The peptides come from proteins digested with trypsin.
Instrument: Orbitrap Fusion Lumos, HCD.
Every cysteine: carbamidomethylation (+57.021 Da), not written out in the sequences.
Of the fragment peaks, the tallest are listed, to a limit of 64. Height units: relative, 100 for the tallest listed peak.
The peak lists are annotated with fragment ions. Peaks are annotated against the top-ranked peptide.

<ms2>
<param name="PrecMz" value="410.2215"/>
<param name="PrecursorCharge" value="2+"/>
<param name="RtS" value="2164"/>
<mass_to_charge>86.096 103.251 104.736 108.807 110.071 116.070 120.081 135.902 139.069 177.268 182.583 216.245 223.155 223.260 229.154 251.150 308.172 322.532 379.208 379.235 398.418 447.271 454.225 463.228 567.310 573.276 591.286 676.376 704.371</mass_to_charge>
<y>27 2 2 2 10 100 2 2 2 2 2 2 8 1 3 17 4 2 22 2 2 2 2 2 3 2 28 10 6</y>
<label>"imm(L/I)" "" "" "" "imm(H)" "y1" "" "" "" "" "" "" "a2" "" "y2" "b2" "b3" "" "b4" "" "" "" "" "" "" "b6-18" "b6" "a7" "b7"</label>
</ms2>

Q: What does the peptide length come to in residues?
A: Residue count: 8.

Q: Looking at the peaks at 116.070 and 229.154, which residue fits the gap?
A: Measured gap 113.084 versus residue mass 113.084: a match to leucine or isoleucine (L/I).

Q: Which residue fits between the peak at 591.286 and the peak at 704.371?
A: The difference is 113.085, which corresponds to leucine or isoleucine (L/I), residue mass 113.084.

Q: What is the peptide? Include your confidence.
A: HLGAPDLP (98%)